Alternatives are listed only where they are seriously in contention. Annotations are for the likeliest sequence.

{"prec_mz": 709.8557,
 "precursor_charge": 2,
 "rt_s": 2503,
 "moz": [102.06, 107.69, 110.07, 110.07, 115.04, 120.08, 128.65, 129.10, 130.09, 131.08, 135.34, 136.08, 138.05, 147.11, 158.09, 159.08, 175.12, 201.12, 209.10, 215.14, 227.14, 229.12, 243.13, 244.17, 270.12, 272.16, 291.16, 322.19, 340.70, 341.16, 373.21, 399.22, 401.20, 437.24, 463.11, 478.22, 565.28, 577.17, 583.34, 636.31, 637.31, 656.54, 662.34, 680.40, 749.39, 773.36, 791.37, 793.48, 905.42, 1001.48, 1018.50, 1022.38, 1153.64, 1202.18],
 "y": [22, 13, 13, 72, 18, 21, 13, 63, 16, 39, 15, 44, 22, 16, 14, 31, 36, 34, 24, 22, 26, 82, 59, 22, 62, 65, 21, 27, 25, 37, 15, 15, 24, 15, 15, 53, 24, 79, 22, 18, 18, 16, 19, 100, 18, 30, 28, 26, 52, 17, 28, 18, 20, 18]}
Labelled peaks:
270.12 y2+
341.16 y3+
478.22 y4+
662.34 y6+
791.37 y7+
905.42 y8+
1018.50 y9+
159.08 b2+
272.16 b3+
401.20 b4+
773.36 y7-H2O+
1001.48 y9-NH3+
565.28 y10-H2O++
131.08 a2+
244.17 a3+
373.21 a4+
322.19 internal-ALH
102.06 E immonium
110.07 H immonium
Interpretation: SAIELNEALHAHN
Estimated probability: 0.99
Formula: C60H95N19O21
Explained intensity: 40%
Bonds covered: 9 of 12
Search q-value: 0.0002
Neutral mass: 1417.697 Da
Order not shown by the fragments: S1-A2, A8-L9, H12-N13

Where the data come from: Digest: trypsin. Measured on Q Exactive (HCD).